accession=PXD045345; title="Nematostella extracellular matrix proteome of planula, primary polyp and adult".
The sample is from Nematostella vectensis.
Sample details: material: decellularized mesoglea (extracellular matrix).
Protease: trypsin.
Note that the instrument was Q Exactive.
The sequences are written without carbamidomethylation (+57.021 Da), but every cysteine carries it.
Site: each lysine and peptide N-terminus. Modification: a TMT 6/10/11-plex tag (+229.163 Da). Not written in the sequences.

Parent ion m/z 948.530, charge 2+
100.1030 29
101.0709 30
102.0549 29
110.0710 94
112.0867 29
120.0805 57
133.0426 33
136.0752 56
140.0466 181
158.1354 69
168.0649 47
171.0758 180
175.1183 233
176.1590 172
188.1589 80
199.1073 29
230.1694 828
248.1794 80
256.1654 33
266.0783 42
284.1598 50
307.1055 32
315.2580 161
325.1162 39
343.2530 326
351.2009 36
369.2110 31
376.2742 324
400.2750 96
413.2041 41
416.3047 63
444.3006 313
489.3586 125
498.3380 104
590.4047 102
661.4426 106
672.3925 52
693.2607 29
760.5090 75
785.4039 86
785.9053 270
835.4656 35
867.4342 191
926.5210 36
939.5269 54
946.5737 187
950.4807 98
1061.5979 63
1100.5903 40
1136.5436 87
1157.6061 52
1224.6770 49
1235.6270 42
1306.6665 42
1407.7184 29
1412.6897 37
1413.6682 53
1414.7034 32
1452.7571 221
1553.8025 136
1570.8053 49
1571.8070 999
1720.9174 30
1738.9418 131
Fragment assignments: 376.27 = y1 | 489.36 = y2 | 590.40 = y3 | 661.44 = y4 | 760.51 = y5 | 946.57 = y7 | 1061.60 = y8 | 1452.76 = y11 | 1553.80 = y12 | 343.25 = b1 | 444.30 = b2 | 672.39 = b4 | 950.48 = b6 | 1136.54 = b8 | 315.26 = a1 | 416.30 = a2 | 939.53 = parent-H2O++ | 102.05 = imm(E) | 136.08 = imm(Y) | 230.17 = cleaved tag
Leading candidate: LTPMYN(+0.98)GEVATLK (confidence 99%)
Modifications: deamidation on N6 | Chemical formula: C80[13C]8H144N16[15N]2O25S | Calculated monoisotopic mass: 1895.0480 Da | Share of listed intensity explained: 46% | Protein match: Ig-like domain-containing protein (NEMVEDRAFT_v1g60863, A7RGL5) | Protein positions: 225-237 | Species: Nematostella vectensis | Precursor neutral mass: 1895.045 Da | Stretches of unproven order: P3-M4, G7-E8